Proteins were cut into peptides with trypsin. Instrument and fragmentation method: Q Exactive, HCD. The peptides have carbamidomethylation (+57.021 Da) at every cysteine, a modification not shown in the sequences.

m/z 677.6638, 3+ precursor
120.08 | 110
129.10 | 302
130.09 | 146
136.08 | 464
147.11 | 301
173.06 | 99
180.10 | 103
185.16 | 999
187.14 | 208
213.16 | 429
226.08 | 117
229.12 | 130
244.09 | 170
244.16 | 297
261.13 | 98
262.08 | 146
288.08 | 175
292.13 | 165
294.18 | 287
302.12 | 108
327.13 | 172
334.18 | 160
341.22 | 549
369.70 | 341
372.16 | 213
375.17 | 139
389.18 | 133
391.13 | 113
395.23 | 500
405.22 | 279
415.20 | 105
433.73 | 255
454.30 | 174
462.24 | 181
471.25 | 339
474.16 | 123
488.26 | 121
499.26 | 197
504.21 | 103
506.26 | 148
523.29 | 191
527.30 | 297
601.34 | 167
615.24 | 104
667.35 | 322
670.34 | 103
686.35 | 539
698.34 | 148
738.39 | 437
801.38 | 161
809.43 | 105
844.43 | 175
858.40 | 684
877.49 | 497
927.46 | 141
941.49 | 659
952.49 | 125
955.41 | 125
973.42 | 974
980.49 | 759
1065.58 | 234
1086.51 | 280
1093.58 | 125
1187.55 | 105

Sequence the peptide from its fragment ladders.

At charge 3+, a precursor m/z of 677.6638 gives a neutral mass of 2029.970 Da.

y ladder as read from the C-terminus, with water plus a proton (19.018) as the base:
y1 147.11: +128.09 = K
y2 294.18: +147.07 = F
y3 395.23: +101.05 = T
y4 523.29: +128.06 = Q
y5 686.35: +163.06 = Y
y6 801.38: +115.03 = D
y7 858.40: +57.02 = G
y8 973.42: +115.02 = D
y9 1086.51: +113.09 = L/I
y10 1187.55: +101.04 = T
Delta mass, final y ion to intact peptide (MH+): 843.43 = an unread stretch

b series (read from the N-terminus; start 1.007, a proton):
b2 213.16: +212.15 = possibly L/I + V
b3 341.22: +128.06 = Q
b4 454.30: +113.08 = L/I
b5 601.34: +147.04 = M(+15.99)
b7 844.43: +243.09 = possibly D + Q, or E + N, or G + W

That gives {212.15}QLM(+15.99){243.09}TLDGDYQTFK; these steps do not settle the rest. Leu and Ile weigh the same, so both are written L.

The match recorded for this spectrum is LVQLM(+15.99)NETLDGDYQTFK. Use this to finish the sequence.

212.15 Da is LV, whose residues add up to 212.152.
243.09 Da is NE, whose residues add up to 243.086.
The whole peptide comes to 2029.967 Da, against 2029.970 measured.

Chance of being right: 99%
Matched peaks: 185.16 is a2 | 973.42 is y8 | 858.40 is y7 | 341.22 is b3 | 686.35 is y5 | 395.23 is y3 | 136.08 is Imm-Y | 213.16 is b2 | 129.10 is y1-H2O | 147.11 is y1 | 294.18 is y2 | 1086.51 is y9 | 523.29 is y4 | 844.43 is b7 | 288.08 is internal DGD | 454.30 is b4 | 244.09 is internal NE | 601.34 is b5 | 292.13 is internal YQ | 801.38 is y6 | 506.26 is y4-NH3 | 262.08 is internal M(+15.99)N | 130.09 is y1-NH3 | 927.46 is b8-H2O | 375.17 is internal LM(+15.99)N | 389.18 is internal QLM(+15.99) | 229.12 is internal LD | 955.41 is y8-H2O | 226.08 is internal NE-H2O | 391.13 is internal M(+15.99)NE | 120.08 is Imm-F | 1187.55 is y10 | 504.21 is internal LM(+15.99)NE | 173.06 is internal DG | 261.13 is internal LM(+15.99)